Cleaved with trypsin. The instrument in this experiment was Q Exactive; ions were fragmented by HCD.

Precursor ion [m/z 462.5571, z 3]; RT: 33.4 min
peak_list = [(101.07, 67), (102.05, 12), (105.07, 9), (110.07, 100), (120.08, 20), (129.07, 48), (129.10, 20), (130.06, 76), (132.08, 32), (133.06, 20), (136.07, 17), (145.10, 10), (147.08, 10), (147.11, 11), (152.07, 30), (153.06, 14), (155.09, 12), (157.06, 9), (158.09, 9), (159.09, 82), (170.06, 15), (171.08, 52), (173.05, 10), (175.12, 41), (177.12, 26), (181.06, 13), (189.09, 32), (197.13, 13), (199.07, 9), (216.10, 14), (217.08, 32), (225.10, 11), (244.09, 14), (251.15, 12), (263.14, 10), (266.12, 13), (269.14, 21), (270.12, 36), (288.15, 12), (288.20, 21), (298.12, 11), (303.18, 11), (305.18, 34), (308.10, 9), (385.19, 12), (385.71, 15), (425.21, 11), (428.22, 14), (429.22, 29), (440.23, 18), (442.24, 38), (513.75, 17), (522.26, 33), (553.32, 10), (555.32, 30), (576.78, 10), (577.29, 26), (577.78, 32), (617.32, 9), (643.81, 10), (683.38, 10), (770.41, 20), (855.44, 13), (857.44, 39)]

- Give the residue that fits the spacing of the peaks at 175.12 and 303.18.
  The spacing of 128.06 matches glutamine (Q), whose residue mass is 128.06.

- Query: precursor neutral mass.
  1384.649 Da, found by subtracting 1.00728 from the m/z and multiplying the difference by 3.

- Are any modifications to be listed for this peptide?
  Nope.

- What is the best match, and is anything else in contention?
  TDQWSSQLHQR (0.99)

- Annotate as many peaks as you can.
  101.07: imm. Q
110.07: imm. H
158.09: y1-NH3
159.09: imm. W
175.12: y1
189.09: a2
199.07: b2-H2O
217.08: b2
303.18: y2
428.22: y7++
440.23: y3
553.32: y4
576.78: y9-NH3++
855.44: y7